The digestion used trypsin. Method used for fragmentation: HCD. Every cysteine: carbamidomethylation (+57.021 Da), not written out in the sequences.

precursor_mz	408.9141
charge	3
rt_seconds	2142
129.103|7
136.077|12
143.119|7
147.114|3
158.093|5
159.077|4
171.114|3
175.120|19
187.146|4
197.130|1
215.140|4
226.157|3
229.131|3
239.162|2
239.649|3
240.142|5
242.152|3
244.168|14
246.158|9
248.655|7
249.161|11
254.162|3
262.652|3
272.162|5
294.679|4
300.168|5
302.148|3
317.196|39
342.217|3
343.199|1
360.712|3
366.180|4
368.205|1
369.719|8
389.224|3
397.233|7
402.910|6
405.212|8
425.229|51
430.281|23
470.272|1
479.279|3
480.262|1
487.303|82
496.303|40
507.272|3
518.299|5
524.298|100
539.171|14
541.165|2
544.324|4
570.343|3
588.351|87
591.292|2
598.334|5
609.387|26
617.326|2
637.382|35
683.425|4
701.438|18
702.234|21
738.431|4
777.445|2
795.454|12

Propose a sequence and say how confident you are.
RPNGVITGLAAR (prob. 99%)

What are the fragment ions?
175.12 y1, 246.16 y2, 317.20 y3, 430.28 y4, 487.30 y5, 588.35 y6, 294.68 y6^2+, 701.44 y7, 254.16 b2, 368.21 b3, 425.23 b4, 524.30 b5, 262.65 b5^2+, 637.38 b6, 738.43 b7, 369.72 b7^2+, 795.45 b8, 158.09 y1-NH3, 229.13 y2-NH3, 300.17 y3-NH3, 470.27 y5-NH3, 570.34 y6-H2O, 683.43 y7-H2O, 342.22 y7-H2O^2+, 507.27 b5-NH3, 360.71 b7-H2O^2+, 777.45 b8-H2O, 389.22 b8-H2O^2+, 397.23 a4, 496.30 a5, 609.39 a6, 402.91 prec-H2O^3+, 143.12 int. GL-CO, 159.08 int. TG, 171.11 int. GL, 187.15 int. IT-CO, 197.13 int. IT-H2O, 215.14 int. IT, 242.15 int. GLA, 272.16 int. ITG, 343.20 int. TGLA

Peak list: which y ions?
y1, y2, y3, y4, y5, y6 and y7.

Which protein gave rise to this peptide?
UAP56-interacting factor (FYTTD1, Q96QD9), residues 97 to 108.

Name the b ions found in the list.
b2, b3, b4, b5, b6, b7 and b8.